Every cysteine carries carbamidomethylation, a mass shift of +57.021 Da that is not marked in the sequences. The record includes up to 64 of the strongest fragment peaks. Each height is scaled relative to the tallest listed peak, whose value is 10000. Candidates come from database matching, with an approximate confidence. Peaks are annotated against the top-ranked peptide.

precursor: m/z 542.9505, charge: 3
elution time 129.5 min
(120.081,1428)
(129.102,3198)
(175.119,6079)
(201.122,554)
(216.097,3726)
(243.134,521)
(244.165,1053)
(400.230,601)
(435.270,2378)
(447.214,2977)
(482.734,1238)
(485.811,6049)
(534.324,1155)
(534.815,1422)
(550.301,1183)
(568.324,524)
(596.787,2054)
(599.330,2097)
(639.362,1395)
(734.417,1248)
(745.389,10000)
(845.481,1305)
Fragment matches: y1 175.12 | y3 435.27 | y4 550.30 | y6 734.42 | y13²⁺ 745.39 | b8²⁺ 447.21 | b9²⁺ 482.73 | b11²⁺ 596.79 | internal LE 243.13 | Imm-F 120.08
Candidate: HGGRENLEAIDFIR
Assignment confidence: 0.85
Not ruled out: HGGRENLEAIDFLR (0.05)
Leucine and isoleucine cannot be told apart here.
PTMs: none
Mass error: +1.4 ppm
Bonds covered: 6 of 13
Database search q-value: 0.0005
Observed mass: 1625.830 Da
Residues whose order the peaks leave open: G2-E8, F12-I13

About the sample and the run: Source organism: Pseudomonas putida KT2440. Conditions of this sample: strain: PaW85 (KT2440 isogenic); material: whole cells; genotype: wild type; medium: M9 glucose + casamino acids; time: mid-log phase. Protein cleavage by trypsin. Measurements were performed with LTQ Orbitrap XL as the instrument.